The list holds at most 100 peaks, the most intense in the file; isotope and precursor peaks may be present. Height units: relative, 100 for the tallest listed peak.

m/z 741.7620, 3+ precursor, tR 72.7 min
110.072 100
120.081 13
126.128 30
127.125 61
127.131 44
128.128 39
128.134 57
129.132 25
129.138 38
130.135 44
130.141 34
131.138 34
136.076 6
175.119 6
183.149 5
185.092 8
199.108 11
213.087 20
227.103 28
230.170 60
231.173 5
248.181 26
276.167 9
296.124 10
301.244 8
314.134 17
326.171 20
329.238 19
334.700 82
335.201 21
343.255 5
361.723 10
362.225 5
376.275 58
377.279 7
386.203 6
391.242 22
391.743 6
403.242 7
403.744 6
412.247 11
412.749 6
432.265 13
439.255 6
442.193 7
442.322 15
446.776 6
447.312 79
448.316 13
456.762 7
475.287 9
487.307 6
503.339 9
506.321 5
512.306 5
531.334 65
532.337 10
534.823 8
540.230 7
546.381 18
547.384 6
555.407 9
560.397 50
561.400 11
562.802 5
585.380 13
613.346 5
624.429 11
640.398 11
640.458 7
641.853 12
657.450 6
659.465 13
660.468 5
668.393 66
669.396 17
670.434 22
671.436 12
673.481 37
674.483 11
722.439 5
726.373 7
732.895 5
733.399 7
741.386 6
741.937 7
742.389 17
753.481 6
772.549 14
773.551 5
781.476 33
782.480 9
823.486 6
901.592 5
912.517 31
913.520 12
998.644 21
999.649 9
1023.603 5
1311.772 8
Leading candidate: [+229.1629]-TTVHIMPDTPEVLLAK[+229.1629], near certain
Formula: C95[13C]8H173N21[15N]2O28S | Theoretical neutral mass: 2222.2750 Da | Precursor mass error: -4.9 ppm | Intensity explained: 78% | Cleavages seen: 13 of 15 | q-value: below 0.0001 | Protein match: Nebulin (NEB, F6U1P4) | Position in protein: 2728-2743 | Residues the ladder does not order: T1-T2, P7-D8
Peak annotations: 110.072 -> immonium H, 126.128 -> reporter, 127.125 -> reporter, 127.131 -> reporter, 128.128 -> reporter, 128.134 -> reporter, 129.132 -> reporter, 129.138 -> reporter, 130.135 -> reporter, 130.141 -> reporter, 131.138 -> reporter, 185.092 -> int. PD-CO, 199.108 -> int. TP, 213.087 -> int. PD, 227.103 -> int. PE, 230.170 -> tag ion, 231.173 -> tag ion 13C, 296.124 -> int. PDT-H2O, 314.134 -> int. PDT, 326.171 -> int. PEV, 334.700 -> b4++, 335.201 -> b4++ 13C, 376.275 -> y1, 377.279 -> y1 13C, 391.242 -> b5++, 391.743 -> b5++ 13C, 432.265 -> b2, 439.255 -> int. PEVL, 447.312 -> y2, 448.316 -> y2 13C, 456.762 -> b6++, 503.339 -> a3, 531.334 -> b3, 532.337 -> b3 13C, 540.230 -> int. PDTPE, 560.397 -> y3, 561.400 -> y3 13C, 562.802 -> b8++, 640.398 -> a4, 668.393 -> b4, 669.396 -> b4 13C, 673.481 -> y4, 674.483 -> y4 13C, 726.373 -> b11++, 753.481 -> a5, 772.549 -> y5, 773.551 -> y5 13C, 781.476 -> b5, 782.480 -> b5 13C, 901.592 -> y6, 912.517 -> b6, 913.520 -> b6 13C, 998.644 -> y7, 999.649 -> y7 13C, 1311.772 -> y10

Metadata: Sample organism: Equus caballus. Snap-frozen gluteal muscle in RIPA buffer; FASP trypsin digest; C18 desalting; TMT10 labelling, pooled; OFFGEL fractionation into 12 fractions; EASY-nLC 1200 C18 nano-LC; Q Exactive HF-X, top 20 HCD. The sample: strain: Warmblood; material: gluteus medius muscle; mixed groups: myofibrillar myopathy and control horses in one TMT10 set; extract: RIPA buffer protein extract, tryptic peptides. The proteins had been digested by trypsin.